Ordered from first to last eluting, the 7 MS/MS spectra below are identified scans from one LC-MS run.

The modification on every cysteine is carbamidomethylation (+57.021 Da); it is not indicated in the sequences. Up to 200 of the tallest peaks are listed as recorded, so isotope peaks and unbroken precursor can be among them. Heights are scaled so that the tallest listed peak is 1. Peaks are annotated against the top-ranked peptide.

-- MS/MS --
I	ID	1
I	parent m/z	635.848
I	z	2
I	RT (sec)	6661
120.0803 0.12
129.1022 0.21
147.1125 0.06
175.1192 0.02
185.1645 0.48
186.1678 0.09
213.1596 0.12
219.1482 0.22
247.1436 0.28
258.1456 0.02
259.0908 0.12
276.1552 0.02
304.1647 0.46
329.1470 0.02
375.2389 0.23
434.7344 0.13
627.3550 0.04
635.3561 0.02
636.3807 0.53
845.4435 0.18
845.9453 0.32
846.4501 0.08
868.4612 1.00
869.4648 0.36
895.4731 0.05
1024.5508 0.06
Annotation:
mz,ion
175.1192,y1 +R
627.3550,y7
868.4612,y10 +PGS
434.7344,y10²⁺
1024.5508,y12 +GV
247.1436,b2 +FV
304.1647,b3 +G
219.1482,a2
120.0803,imm F
869.4648,y10 13C
Putative peptide: FVGVPGSPGAAVGR
Confidence: 0.90

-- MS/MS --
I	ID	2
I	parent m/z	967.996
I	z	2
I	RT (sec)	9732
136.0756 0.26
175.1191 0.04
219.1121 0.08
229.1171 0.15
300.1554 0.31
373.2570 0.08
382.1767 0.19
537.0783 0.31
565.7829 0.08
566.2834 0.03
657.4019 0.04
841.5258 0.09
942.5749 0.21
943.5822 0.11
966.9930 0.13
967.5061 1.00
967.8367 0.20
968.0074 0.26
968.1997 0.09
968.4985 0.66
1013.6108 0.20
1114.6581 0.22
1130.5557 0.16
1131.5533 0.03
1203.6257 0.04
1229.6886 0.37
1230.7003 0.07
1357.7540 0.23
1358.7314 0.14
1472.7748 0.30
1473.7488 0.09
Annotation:
mz,ion
175.1191,y1 +R
373.2570,y3 +VV
657.4019,y6 +NAV
841.5258,y8 +AL
942.5749,y9 +T
1013.6108,y10 +A
1114.6581,y11 +T
1229.6886,y12 +D
1357.7540,y14 +GA
1472.7748,y15 +D
229.1171,b2 +ID
300.1554,b3 +A
136.0756,imm Y
943.5822,y9 13C
1230.7003,y12 13C
Putative peptide: IDAYDGADTATALNAVVVR
Confidence: 0.99

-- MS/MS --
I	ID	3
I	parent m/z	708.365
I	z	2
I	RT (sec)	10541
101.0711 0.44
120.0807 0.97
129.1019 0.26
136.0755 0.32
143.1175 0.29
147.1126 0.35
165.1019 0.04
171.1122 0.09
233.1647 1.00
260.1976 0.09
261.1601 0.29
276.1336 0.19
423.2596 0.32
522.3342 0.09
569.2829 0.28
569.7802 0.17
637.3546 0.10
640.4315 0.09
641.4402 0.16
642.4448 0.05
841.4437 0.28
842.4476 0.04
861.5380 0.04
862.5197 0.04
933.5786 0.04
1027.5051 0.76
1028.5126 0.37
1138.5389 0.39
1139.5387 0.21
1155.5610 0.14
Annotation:
mz,ion
147.1126,y1 +K
260.1976,y2 +L
423.2596,y3 +Y
522.3342,y4 +V
637.3546,y5 +D
841.4437,y7 +GF
1027.5051,y9 +GE
1155.5610,y10 +Q
261.1601,b2 +IF
129.1019,y1-H2O
569.2829,y10-H2O²⁺
233.1647,a2
276.1336,internal-FQ
101.0711,imm Q
120.0807,imm F
136.0755,imm Y
569.7802,y10-H2O²⁺ 13C
842.4476,y7 13C
1028.5126,y9 13C
Putative peptide: IFQGEGFDVYLK
Confidence: 0.99

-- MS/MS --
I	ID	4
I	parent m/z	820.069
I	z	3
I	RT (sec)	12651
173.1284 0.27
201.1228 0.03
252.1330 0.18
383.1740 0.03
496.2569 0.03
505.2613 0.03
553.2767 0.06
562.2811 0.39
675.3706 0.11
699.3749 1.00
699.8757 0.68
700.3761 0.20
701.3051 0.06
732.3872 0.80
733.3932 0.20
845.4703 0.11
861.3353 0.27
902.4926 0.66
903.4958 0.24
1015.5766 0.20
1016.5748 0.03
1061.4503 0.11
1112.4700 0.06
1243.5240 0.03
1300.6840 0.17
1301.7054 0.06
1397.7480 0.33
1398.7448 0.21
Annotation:
mz,ion
505.2613,y5
562.2811,y6 +G
675.3706,y7 +I
732.3872,y8 +G
845.4703,y9 +I
902.4926,y10 +G
1015.5766,y11 +L
1300.6840,y14 +PGM
1397.7480,y15 +P
699.3749,y15²⁺
201.1228,b2 +TV
1061.4503,b10
173.1284,a2
252.1330,internal-PPG
383.1740,internal-PPGM
496.2569,internal-PPGML
553.2767,internal-PPGMLG
699.8757,y15²⁺ 13C
700.3761,y15²⁺ 13C2
733.3932,y8 13C
903.4958,y10 13C
1016.5748,y11 13C
1398.7448,y15 13C
Putative peptide: TVPTMGAGWCPPGMLGIGIGGTAEK
Confidence: 0.90

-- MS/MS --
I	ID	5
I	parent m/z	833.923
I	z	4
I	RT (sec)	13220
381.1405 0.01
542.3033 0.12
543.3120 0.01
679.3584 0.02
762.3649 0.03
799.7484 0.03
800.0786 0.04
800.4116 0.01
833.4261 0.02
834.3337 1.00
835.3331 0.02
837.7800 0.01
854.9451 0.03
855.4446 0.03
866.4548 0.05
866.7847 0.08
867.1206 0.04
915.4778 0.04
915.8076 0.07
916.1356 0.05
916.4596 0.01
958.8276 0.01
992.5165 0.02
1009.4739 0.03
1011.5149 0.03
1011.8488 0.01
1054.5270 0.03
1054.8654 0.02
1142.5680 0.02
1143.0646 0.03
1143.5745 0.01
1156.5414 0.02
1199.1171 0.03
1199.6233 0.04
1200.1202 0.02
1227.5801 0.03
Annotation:
mz,ion
542.3033,y6
679.3584,y7 +H
1009.4739,y10 +SNE
1156.5414,y11 +F
1227.5801,y12 +A
854.9451,y17²⁺
992.5165,y19²⁺ +FK
1142.5680,y22²⁺ +NDA
1199.1171,y23²⁺ +L
799.7484,y23³⁺
543.3120,y6 13C
800.0786,y23³⁺ 13C
800.4116,y23³⁺ 13C2
855.4446,y17²⁺ 13C
1143.0646,y22²⁺ 13C
1143.5745,y22²⁺ 13C2
1199.6233,y23²⁺ 13C
1200.1202,y23²⁺ 13C2
Putative peptide: AVEGTEYSVLNDAFKGPTLIAFSNEHPGAAAR
Confidence: 0.90

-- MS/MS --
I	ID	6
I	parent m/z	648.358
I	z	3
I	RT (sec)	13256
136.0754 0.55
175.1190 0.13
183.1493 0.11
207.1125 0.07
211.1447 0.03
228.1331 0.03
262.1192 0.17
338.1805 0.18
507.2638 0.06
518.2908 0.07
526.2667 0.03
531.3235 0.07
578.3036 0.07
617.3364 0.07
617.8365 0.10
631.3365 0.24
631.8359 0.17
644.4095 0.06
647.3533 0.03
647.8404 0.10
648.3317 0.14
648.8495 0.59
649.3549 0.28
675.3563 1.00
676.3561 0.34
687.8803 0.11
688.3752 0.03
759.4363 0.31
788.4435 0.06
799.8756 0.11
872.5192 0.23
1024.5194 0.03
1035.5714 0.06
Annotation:
mz,ion
175.1190,y1 +R
507.2638,y4 +QFG
578.3036,y5 +A
675.3563,y6 +P
338.1805,y6²⁺
788.4435,y7 +L
228.1331,b3 +AGV
1024.5194,b11-H2O
676.3561,y6 13C
Putative peptide: AGVAALTIEDTLLPAQFGR
Confidence: 0.90

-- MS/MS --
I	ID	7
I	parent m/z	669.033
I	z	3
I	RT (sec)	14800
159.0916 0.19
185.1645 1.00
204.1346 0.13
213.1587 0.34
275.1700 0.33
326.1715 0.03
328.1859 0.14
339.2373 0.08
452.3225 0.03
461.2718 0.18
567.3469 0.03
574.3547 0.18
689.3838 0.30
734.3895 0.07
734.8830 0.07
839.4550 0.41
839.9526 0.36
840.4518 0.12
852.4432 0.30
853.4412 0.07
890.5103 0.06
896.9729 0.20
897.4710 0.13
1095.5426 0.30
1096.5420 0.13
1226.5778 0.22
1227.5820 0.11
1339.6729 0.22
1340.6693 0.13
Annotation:
mz,ion
204.1346,y2 +GK
275.1700,y3 +A
461.2718,y5 +SV
574.3547,y6 +L
689.3838,y7 +D
852.4432,y8 +Y
1095.5426,y10 +GW
1226.5778,y11 +M
1339.6729,y12 +L
734.3895,y13²⁺ +K
839.4550,y15²⁺ +PL
896.9729,y16²⁺ +D
213.1587,b2 +VL
328.1859,b3 +D
185.1645,a2
326.1715,internal-LDP
339.2373,internal-PLK
452.3225,internal-PLKL
159.0916,imm W
839.9526,y15²⁺ 13C
840.4518,y15²⁺ 13C2
853.4412,y8 13C
897.4710,y16²⁺ 13C
1096.5420,y10 13C
1227.5820,y11 13C
1340.6693,y12 13C
Putative peptide: VLDPLKLMGWYDLSVAGK
Confidence: 0.99

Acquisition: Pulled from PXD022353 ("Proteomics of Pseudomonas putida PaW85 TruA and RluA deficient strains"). The sample analysed here came from Pseudomonas putida KT2440. The sample: strain: PaW85 (KT2440 isogenic); material: whole cells; genotype: wild type; medium: M9 glucose + casamino acids; time: mid-log phase. Protease: trypsin. Instrument: LTQ Orbitrap XL.